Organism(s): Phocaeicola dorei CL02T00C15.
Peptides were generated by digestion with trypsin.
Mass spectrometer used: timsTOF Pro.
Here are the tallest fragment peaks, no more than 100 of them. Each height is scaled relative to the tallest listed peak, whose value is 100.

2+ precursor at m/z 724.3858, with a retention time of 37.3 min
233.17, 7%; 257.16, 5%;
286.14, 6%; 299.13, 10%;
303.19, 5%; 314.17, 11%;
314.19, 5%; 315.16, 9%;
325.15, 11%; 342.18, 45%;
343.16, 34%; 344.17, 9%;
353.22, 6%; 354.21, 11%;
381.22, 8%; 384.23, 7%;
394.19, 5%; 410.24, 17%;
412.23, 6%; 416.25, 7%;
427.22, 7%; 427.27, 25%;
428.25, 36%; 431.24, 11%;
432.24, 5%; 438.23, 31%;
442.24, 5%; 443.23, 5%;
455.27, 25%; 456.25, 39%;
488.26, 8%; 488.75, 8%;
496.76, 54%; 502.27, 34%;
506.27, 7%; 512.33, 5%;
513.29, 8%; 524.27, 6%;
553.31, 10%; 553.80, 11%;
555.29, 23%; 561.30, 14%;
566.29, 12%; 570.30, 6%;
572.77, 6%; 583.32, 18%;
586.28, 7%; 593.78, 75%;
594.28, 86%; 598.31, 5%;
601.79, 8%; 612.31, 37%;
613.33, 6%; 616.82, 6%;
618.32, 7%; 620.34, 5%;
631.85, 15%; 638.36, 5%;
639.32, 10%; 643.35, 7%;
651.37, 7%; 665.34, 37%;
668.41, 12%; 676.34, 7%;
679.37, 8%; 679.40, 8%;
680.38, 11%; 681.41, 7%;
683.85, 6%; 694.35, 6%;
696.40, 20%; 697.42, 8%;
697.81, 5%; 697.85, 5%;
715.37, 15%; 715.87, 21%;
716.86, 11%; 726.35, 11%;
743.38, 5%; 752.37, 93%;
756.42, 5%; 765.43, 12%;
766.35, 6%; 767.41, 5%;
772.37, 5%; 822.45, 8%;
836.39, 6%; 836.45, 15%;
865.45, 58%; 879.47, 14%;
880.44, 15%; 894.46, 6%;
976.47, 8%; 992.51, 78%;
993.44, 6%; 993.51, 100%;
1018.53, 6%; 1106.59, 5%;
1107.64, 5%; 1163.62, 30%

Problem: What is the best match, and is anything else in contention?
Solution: ANVGIQLSYAQQR
Probability correct: 99%
Other contenders: none

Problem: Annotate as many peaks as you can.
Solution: 257.16 a3; 325.15 b4-NH3; 342.18 b4; 384.23 internal NVGI; 427.27 a5; 431.24 y3; 438.23 b5-NH3; 455.27 b5; 488.26 y8-H2O 2+; 488.75 y8-NH3 2+; 502.27 y4; 553.80 y9 2+; 566.29 b6-NH3; 583.32 b6; 631.85 y11 2+; 665.34 y5; 668.41 a7; 679.37 b7-NH3; 696.40 b7; 715.37 precursor-H2O 2+; 715.87 precursor-NH3 2+; 752.37 y6; 765.43 b8-H2O; 865.45 y7; 993.51 y8; 1106.59 y9; 1163.62 y10

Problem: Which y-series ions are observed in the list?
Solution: y3, y4, y5, y6, y7, y8, y9, y10 and y11.

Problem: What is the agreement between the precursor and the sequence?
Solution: The theoretical value, m/z 724.3862, yields a relative error of -0.6 ppm.